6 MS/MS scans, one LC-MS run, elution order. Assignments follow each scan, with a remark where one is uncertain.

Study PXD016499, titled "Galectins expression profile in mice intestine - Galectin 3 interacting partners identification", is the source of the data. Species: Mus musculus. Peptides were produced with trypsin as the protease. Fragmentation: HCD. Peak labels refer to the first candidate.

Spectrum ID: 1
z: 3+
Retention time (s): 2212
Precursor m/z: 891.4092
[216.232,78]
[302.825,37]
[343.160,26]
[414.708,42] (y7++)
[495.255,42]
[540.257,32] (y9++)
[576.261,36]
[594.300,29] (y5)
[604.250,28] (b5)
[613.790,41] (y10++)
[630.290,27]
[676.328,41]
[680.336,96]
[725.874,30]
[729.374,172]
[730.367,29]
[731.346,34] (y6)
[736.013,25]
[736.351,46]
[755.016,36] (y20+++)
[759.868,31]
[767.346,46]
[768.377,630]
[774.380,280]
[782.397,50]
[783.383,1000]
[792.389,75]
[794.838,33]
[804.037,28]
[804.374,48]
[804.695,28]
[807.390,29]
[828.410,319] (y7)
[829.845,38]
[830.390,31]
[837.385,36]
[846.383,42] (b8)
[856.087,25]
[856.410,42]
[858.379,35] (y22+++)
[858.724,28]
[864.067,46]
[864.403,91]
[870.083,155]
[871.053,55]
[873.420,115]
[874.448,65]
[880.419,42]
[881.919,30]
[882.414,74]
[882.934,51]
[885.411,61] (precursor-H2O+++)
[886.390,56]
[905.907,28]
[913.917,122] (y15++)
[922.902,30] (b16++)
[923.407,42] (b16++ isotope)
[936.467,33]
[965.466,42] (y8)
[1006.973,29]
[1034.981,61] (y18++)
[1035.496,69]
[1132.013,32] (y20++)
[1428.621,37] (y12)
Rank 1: VYM[Oxidation]GHGGKPW[Oxidation]VSDFNHPHYQAGR [35%]; or other [65%]
Precursor neutral mass: 2671.206 Da

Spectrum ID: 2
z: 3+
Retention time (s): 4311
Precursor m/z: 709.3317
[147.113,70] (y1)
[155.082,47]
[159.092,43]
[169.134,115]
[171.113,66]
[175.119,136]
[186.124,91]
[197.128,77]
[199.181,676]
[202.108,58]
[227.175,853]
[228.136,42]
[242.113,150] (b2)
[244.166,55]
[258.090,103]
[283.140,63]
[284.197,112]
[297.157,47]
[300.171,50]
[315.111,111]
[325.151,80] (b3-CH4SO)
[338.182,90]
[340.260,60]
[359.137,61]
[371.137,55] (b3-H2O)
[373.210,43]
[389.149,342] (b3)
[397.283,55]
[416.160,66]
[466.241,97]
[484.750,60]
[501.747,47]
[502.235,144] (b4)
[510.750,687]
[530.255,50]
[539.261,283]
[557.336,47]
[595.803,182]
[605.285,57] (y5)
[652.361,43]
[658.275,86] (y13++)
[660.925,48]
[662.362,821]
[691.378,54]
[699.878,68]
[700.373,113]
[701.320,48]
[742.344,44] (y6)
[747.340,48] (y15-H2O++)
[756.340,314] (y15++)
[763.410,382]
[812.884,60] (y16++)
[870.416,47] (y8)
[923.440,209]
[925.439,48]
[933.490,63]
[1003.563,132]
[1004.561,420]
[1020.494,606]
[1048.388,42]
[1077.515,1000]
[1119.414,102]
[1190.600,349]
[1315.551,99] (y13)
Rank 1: [Formyl]-NVM[Oxidation]LLPVGSADDGAHSQNEK [35%]; or other [65%]
Precursor neutral mass: 2124.973 Da

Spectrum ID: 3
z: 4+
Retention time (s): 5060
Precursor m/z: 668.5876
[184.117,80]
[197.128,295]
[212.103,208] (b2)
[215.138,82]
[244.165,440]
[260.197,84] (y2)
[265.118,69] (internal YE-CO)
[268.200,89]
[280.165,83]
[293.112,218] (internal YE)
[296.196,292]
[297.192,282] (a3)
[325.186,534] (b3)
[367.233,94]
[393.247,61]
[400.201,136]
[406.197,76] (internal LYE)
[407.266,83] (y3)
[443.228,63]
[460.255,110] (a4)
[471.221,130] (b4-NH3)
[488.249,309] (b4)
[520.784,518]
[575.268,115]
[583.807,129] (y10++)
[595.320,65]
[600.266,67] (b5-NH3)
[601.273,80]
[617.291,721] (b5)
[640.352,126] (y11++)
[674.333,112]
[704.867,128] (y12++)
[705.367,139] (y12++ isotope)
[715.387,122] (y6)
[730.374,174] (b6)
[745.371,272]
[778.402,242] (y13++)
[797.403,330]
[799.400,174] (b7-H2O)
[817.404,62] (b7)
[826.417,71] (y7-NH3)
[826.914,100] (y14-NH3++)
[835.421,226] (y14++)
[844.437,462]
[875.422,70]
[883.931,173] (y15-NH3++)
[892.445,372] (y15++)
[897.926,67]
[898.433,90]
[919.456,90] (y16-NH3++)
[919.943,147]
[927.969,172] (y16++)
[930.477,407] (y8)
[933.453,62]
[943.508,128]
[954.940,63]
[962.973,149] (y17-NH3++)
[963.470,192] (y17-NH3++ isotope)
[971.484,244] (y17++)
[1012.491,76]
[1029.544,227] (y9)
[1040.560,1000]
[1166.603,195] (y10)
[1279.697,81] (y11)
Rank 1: [Delta:H(2)C(2)]-QGLYELSANNFELHVSQGNHFIK [90%]
Theoretical neutral mass: 2670.3190 Da | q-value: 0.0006 | Species: Mus musculus | Precursor neutral mass: 2670.321 Da

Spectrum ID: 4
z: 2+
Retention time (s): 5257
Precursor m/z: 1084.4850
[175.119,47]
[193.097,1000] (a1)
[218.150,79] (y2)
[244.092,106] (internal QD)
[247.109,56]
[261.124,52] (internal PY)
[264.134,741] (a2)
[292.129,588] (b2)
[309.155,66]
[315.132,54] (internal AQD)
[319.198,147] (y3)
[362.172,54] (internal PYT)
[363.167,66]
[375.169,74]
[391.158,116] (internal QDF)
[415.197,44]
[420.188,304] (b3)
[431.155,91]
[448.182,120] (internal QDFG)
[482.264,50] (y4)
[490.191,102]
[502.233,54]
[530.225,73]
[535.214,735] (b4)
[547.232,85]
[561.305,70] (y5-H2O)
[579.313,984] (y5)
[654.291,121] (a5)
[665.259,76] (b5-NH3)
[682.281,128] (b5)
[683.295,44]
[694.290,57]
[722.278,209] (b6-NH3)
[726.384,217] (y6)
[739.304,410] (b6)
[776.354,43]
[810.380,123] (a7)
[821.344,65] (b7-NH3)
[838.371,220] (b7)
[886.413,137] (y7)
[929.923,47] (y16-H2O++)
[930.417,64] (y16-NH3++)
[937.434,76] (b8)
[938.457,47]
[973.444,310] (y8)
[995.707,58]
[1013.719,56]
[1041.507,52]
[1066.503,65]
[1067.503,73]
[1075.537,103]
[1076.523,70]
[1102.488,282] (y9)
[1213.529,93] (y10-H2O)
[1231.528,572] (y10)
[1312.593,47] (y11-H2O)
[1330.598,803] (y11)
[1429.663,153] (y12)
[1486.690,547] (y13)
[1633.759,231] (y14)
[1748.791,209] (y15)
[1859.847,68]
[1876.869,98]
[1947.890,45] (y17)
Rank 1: [Carbamidomethyl]-YAQDFGVVEESC[Carbamidomethyl]FPYTAK [80%]; or other [20%]
Precursor neutral mass: 2166.955 Da

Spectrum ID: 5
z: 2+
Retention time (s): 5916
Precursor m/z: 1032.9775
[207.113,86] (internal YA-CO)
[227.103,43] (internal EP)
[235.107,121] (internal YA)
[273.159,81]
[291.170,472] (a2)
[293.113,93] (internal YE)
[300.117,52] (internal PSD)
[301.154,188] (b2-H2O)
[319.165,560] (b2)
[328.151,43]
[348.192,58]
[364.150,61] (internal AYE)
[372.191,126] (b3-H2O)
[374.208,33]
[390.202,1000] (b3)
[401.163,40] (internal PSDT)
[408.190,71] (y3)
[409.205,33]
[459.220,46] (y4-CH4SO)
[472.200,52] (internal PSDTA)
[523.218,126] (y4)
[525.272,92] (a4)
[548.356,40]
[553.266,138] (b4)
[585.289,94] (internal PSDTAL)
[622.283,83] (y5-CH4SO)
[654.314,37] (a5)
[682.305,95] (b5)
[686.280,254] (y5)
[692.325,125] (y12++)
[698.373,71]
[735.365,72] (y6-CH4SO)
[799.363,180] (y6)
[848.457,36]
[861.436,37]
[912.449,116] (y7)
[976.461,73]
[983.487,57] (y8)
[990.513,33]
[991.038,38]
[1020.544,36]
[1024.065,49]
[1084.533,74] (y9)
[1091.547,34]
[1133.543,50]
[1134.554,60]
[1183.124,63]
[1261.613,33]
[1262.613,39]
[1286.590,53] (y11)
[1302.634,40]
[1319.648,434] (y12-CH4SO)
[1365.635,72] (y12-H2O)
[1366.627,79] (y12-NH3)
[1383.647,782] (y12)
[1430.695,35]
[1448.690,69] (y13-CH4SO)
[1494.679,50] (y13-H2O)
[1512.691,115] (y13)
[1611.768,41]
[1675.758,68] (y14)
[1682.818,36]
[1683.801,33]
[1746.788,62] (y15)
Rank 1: [Acetyl]-LYAYEPSDTALLYDNM[Oxidation]K [80%]; or other [20%]
Precursor neutral mass: 2063.940 Da

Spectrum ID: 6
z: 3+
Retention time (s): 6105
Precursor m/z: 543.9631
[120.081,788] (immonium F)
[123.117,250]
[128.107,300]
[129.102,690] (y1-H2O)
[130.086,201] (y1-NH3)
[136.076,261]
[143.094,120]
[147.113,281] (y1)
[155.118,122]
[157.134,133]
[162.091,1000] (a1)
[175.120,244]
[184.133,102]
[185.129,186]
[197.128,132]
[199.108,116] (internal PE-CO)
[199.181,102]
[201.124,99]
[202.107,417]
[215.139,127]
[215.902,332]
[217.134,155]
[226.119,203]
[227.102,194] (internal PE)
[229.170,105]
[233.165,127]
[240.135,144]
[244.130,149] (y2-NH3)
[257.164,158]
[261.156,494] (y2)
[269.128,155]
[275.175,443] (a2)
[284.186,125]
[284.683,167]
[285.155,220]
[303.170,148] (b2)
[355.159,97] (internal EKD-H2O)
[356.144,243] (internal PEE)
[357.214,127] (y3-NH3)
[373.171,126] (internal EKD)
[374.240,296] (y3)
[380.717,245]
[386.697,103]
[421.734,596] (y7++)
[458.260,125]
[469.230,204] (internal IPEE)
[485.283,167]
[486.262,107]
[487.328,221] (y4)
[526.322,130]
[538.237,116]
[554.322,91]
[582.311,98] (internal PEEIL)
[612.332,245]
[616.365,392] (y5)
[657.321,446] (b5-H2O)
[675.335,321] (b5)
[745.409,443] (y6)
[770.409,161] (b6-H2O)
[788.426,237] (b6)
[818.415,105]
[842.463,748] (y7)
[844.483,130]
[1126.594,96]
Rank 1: [Acetyl]-FLEKDIPEEILNK [85%]; or other [15%]
Theoretical neutral mass: 1628.8661 Da | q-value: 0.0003 | Species: Mus musculus | Precursor neutral mass: 1628.867 Da